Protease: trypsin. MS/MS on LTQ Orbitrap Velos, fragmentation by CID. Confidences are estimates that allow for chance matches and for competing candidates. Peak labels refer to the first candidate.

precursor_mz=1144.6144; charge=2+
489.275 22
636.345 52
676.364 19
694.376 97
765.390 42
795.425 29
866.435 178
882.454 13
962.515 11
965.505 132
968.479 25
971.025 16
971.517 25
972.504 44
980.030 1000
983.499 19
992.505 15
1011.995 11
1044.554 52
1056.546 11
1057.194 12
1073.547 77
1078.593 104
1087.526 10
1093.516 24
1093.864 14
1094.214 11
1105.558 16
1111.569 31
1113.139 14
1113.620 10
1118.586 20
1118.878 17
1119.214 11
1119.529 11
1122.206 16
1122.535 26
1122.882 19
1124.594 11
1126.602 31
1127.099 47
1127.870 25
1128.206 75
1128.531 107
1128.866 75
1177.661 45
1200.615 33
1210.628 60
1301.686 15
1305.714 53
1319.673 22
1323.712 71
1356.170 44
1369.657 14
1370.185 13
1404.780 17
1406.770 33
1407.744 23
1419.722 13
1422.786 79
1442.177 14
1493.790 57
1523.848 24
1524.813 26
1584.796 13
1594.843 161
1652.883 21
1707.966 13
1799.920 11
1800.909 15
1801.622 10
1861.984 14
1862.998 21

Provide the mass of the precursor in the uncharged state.
2287.214 Da; that is (m/z − 1.00728) times 2.

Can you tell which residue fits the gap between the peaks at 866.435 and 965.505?
Here the gap is 99.070, a match for valine (V) with its residue mass of 99.068.

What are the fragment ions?
y4 (489.275) | y5 +F (636.345) | y6 +E (765.390) | y7 +T (866.435) | y8 +V (965.505) | y9 +I (1078.593) | y10 +V (1177.661) | y11 +Q (1305.714) | y12 +T (1406.770) | y13 +S (1493.790) | y14 +T (1594.843) | y17 +PGI (1861.984) | y18(2+) +P (980.030) | y19(2+) +E (1044.554) | b7 (694.376) | b8 +T (795.425) | b9 +S (882.454) | b10 +T (983.499) | b11 +Q (1111.569) | b12 +V (1210.628) | b13 +I (1323.712) | b14 +V (1422.786) | b15 +T (1523.848) | b16 +E (1652.883) | b17 +F (1799.920) | y18-H2O(2+) (971.025) | y18-NH3(2+) (971.517) | b7-H2O (676.364) | b14-H2O (1404.780) | b17 13C (1800.909) | y17 13C (1862.998)

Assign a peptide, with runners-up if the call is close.
VTEPPGITSTQVIVTEFSNIR
Estimated probability: 90%
Other possibilities: n/a

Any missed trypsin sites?
Count: 0.

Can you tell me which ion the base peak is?
The annotation at m/z 980.030 is y18(2+), which stands for the last 18 residues (PPGITSTQVIVTEFSNIR), charge 2+.

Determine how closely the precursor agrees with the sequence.
The error is +3.6 ppm relative to the theoretical m/z of 1144.6103.